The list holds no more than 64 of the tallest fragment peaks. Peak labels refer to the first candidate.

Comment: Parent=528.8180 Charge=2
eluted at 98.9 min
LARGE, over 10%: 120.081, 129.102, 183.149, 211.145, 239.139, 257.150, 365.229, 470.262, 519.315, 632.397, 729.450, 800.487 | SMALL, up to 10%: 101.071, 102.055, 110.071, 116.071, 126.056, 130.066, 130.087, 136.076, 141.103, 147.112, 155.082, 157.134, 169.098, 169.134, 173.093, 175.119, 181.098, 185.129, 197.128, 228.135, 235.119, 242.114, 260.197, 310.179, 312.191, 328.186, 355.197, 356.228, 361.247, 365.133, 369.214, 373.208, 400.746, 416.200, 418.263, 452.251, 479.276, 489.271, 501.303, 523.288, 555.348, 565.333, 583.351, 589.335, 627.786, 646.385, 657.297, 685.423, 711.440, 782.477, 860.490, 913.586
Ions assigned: 147.112 [y1] | 260.197 [y2] | 361.247 [y3] | 418.263 [y4] | 519.315 [y5] | 632.397 [y6] | 729.450 [y7] | 365.229 [y7^2] | 800.487 [y8] | 400.746 [y8^2] | 257.150 [b2] | 328.186 [b3] | 129.102 [y1-18] | 130.087 [y1-17] | 501.303 [y5-18] | 711.440 [y7-18] | 356.228 [y7-18^2] | 782.477 [y8-18] | 239.139 [b2-18] | 310.179 [b3-18] | 116.071 [a1] | 141.103 [internal-AP-28] | 157.134 [internal-IA-28] | 169.098 [internal-AP] | 183.149 [internal-PI-28] | 185.129 [internal-IA] | 211.145 [internal-PI] | 312.191 [internal-PIT] | 369.214 [internal-PITG] | 373.208 [internal-ITGT] | 470.262 [internal-PITGT]
Possible identities:
- [+42.0106]-TIAPITGTIK 0.99
Matched intensity: 78% | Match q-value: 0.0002 | Protein match: Cytochrome c oxidase subunit 9, mitochondrial (COX9, P07255) | Observed mass: 1055.621 Da | Residues the ladder does not order: T1-I2

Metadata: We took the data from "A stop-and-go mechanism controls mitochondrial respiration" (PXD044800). Sample: Saccharomyces cerevisiae. Recorded for this sample: material: mitochondria. Proteins were subjected to digestion with trypsin. The spectra were recorded on Orbitrap Exploris 480.